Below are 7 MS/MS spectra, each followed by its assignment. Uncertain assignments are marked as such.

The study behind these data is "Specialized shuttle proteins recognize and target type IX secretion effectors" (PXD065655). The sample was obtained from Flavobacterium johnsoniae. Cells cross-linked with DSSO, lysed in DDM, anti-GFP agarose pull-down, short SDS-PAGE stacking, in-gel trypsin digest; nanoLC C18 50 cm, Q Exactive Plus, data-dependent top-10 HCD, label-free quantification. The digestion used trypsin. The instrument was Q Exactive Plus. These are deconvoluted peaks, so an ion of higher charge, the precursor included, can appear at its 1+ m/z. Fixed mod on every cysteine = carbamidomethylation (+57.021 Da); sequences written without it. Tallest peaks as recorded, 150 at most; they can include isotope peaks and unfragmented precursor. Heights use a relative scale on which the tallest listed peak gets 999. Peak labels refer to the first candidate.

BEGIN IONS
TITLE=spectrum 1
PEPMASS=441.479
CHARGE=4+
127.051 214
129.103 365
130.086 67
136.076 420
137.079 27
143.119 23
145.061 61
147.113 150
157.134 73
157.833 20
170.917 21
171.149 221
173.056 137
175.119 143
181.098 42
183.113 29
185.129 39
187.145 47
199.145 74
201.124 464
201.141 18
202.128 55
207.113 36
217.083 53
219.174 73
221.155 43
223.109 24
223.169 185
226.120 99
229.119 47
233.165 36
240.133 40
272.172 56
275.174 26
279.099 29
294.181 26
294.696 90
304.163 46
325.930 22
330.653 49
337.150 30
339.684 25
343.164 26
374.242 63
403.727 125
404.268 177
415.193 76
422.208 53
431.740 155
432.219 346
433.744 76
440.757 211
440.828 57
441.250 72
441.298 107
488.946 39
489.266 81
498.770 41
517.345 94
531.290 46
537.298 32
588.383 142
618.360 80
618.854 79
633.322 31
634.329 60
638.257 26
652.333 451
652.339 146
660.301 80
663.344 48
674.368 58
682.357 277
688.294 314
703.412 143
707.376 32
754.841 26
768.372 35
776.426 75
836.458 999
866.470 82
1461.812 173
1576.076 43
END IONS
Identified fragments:
175.119  y1 +R
404.268  y3 +TK
517.345  y4 +L
588.383  y5 +A
294.696  y5++
703.412  y6 +D
866.470  y7 +Y
433.744  y7++
618.854  y10++ +KIE
1461.812  y12 +PQ
173.056  b2 +GD
674.368  y11-NH3++
145.061  a2
136.076  imm Y
137.079  imm Y M+1
Match: GDEPQKIEYDALTKR
Match confidence: 99%
Monoisotopic mass: 1761.8897 Da | Intensity explained: 21% | Protein: Peptidase family M28 (SAMN05444388_102191, A0A1M5IP66) | Precursor neutral mass: 1761.887 Da

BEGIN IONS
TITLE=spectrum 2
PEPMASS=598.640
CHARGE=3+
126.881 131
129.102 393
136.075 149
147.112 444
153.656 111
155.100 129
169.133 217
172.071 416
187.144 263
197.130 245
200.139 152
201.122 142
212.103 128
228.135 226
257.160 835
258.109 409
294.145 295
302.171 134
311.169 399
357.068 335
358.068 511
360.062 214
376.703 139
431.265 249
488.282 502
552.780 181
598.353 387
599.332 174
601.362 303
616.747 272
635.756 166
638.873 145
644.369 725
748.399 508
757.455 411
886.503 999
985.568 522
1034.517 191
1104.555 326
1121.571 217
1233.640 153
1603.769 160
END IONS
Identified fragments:
147.112  y1 +K
431.265  y4 +GVQ
488.282  y5 +G
601.362  y6 +L
748.399  y7 +M[+15.9949]
1034.517  y10 +GTQ
1121.571  y11 +S
172.071  b3 +GGG
129.102  y1-H2O
257.160  y2-H2O
1104.555  y11-NH3
552.780  y11-NH3++
228.135  int. GGL
302.171  int. STI
Match: GGGLSSTISGTQM[+15.9949]LGGVQK
Match confidence: 90%
Monoisotopic mass: 1792.8989 Da | Intensity explained: 38% | Precursor neutral mass: 1792.898 Da

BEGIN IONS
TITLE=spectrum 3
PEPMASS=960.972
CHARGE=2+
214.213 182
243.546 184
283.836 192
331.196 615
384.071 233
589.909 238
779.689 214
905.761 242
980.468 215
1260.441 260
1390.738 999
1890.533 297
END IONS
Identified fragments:
331.196  y3 +PSK
980.468  y8
1390.738  y12
Match: DATENPTLVNWTFTPSK
Match confidence: 60%
Competing matches: something else (prob. 40%)
Precursor neutral mass: 1919.929 Da

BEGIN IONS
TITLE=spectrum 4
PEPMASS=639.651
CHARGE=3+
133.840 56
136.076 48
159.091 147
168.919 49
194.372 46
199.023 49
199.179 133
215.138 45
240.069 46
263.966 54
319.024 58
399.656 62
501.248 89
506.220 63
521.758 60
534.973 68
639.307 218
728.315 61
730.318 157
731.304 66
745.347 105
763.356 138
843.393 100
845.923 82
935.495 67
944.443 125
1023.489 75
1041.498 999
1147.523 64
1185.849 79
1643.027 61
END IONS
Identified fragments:
501.248  y3 +YYR
730.318  y5 +ND
843.393  y6 +I
944.443  y7 +T
1041.498  y8 +P
763.356  b6
1023.489  y8-H2O
745.347  b6-H2O
215.138  int. TI
506.220  int. YENV
136.076  imm Y
Match: EKYENVIPTINDYYR
Match confidence: 90%
Monoisotopic mass: 1915.9316 Da | Intensity explained: 56% | Precursor neutral mass: 1915.931 Da

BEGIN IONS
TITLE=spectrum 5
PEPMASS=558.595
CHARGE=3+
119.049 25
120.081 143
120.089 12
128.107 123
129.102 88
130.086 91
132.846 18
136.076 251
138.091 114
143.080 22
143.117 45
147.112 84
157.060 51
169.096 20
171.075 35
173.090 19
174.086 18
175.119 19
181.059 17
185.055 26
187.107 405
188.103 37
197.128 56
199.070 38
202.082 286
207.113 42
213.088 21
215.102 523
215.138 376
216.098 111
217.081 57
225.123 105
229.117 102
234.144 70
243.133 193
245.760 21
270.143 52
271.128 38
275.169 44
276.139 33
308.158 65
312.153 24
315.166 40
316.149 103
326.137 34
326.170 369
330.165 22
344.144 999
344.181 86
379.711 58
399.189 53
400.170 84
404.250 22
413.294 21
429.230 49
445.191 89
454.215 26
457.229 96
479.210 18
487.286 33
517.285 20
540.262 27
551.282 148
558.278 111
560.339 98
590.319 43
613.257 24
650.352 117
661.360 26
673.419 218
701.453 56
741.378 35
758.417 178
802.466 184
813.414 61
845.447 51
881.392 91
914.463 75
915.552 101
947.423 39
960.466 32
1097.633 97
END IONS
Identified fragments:
147.112  y1 +K
234.144  y2 +S
404.250  y4 +GL
551.282  y5 +M[+15.9949]
650.352  y6 +V
813.414  y7 +Y
914.463  y8 +T
216.098  b2 +NT
129.102  y1-H2O
130.086  y1-NH3
487.286  y5-CH4SO
199.070  b2-NH3
613.257  b7-H2O
188.103  a2
136.076  imm Y
Match: NTAADGTETYVM[+15.9949]GLSK
Match confidence: 90%
Monoisotopic mass: 1672.7614 Da | Intensity explained: 16% | Precursor neutral mass: 1672.763 Da

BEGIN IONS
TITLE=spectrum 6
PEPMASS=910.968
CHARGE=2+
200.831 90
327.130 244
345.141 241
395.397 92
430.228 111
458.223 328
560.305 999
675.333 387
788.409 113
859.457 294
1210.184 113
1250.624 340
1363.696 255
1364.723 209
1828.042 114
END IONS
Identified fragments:
560.305  y5
675.333  y6 +D
788.409  y7 +I
859.457  y8 +A
430.228  y8++
1250.624  y11 +DYL
1363.696  y12 +I
345.141  b4
458.223  b5 +I
327.130  b4-H2O
Match: DATGIIDYLAIDPTQSK
Match confidence: 90%
Monoisotopic mass: 1819.9204 Da | Intensity explained: 84% | Protein: beta-galactosidase (Fjoh_2038, A5FIA3) | Precursor neutral mass: 1819.921 Da

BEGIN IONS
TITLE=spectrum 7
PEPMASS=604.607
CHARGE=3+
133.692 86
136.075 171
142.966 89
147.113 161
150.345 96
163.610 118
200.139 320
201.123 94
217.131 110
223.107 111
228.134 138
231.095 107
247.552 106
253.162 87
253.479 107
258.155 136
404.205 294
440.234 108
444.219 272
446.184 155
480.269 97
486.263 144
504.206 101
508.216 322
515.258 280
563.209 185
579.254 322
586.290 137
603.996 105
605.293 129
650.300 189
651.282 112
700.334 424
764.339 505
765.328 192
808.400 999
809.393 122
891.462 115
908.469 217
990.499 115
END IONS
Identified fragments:
508.216  y4
579.254  y5 +A
650.300  y6 +A
764.339  y7 +N
990.499  y9 +LL
563.209  b5
258.155  y2-CH4SO
444.219  y4-CH4SO
515.258  y5-CH4SO
586.290  y6-CH4SO
700.334  y7-CH4SO
Match: FDDNACVLLNAAGEM[+15.9949]R
Match confidence: 90%
Monoisotopic mass: 1810.7978 Da | Intensity explained: 38% | Protein: Large ribosomal subunit protein uL14 (rplN, A5FMZ0) | Precursor neutral mass: 1810.799 Da